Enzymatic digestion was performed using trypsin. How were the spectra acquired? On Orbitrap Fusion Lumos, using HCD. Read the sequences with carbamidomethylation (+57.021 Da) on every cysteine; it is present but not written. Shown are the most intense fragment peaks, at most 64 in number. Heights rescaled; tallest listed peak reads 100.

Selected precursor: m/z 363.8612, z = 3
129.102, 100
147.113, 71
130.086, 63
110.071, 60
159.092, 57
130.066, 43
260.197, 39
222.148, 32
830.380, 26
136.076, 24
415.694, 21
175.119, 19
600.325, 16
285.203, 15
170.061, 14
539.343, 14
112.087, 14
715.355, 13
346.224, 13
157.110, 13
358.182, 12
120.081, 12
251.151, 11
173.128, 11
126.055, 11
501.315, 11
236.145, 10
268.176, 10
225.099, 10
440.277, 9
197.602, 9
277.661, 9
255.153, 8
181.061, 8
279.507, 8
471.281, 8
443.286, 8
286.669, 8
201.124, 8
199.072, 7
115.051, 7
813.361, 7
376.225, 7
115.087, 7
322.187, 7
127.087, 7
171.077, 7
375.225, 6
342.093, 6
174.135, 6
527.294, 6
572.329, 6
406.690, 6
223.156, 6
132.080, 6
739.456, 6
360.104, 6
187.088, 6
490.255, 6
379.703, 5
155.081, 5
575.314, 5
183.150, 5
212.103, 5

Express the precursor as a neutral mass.
Applying (m/z − 1.00728) × 3 yields 1088.562 Da.

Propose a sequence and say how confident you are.
#1 RKWEDDLK	99%

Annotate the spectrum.
147.11 -> y1 +K, 260.20 -> y2 +L, 375.23 -> y3 +D, 490.26 -> y4 +D, 285.20 -> b2 +RK, 471.28 -> b3 +W, 236.15 -> b3++, 600.33 -> b4 +E, 715.36 -> b5 +D, 358.18 -> b5++, 830.38 -> b6 +D, 415.69 -> b6++, 129.10 -> y1-H2O, 130.09 -> y1-NH3, 268.18 -> b2-NH3, 813.36 -> b6-NH3, 406.69 -> b6-H2O++, 443.29 -> a3, 572.33 -> a4, 342.09 -> int EDD-H2O, 360.10 -> int EDD, 112.09 -> immonium R-NH3, 159.09 -> immonium W